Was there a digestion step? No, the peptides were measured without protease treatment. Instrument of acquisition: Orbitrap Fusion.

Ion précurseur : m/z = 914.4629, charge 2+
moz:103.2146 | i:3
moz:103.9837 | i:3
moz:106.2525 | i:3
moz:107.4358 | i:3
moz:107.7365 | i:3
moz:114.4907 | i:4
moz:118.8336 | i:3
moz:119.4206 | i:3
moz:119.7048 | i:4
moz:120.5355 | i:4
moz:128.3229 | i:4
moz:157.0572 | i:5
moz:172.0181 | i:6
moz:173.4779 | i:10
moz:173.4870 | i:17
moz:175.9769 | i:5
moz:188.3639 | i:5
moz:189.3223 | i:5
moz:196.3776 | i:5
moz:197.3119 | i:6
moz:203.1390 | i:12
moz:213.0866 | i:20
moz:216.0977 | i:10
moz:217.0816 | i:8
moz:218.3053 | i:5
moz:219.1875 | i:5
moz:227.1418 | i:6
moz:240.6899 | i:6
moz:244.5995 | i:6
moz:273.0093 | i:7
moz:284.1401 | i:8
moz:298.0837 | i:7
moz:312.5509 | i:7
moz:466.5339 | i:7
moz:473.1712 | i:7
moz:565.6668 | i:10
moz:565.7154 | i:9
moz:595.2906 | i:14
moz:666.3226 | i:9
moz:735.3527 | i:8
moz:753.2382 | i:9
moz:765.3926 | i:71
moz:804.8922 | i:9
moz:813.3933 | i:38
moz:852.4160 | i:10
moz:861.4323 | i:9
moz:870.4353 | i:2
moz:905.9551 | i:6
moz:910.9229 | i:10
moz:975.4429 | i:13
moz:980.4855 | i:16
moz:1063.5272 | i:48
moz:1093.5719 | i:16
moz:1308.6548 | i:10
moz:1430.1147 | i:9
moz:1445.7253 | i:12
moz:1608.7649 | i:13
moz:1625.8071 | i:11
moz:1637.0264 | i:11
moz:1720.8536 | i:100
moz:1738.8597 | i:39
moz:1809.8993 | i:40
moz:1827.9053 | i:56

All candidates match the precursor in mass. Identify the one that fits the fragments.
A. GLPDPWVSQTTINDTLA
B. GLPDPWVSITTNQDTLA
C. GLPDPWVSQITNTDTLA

C, peptide GLPDPWVSQITNTDTLA. The b and y ion matches total 9 for A, 8 for B and 11 for C.

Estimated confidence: secure
Ion assignments: y2 = 203.1390, y7 = 735.3527, y10 = 1063.5272, y13 = 1445.7253, b6 = 666.3226, b7 = 765.3926, b8 = 852.4160, b9 = 980.4855, b10 = 1093.5719, b12 = 1308.6548, b16 = 1738.8597, b15-NH3 = 1608.7649, b16-H2O = 1720.8536, precursor-NH3++ = 905.9551, precursor = 1827.9053, int(PD) = 213.0866, int(SQ) = 216.0977, int(TD) = 217.0816, int(PW) = 284.1401, int(PDPWV) = 595.2906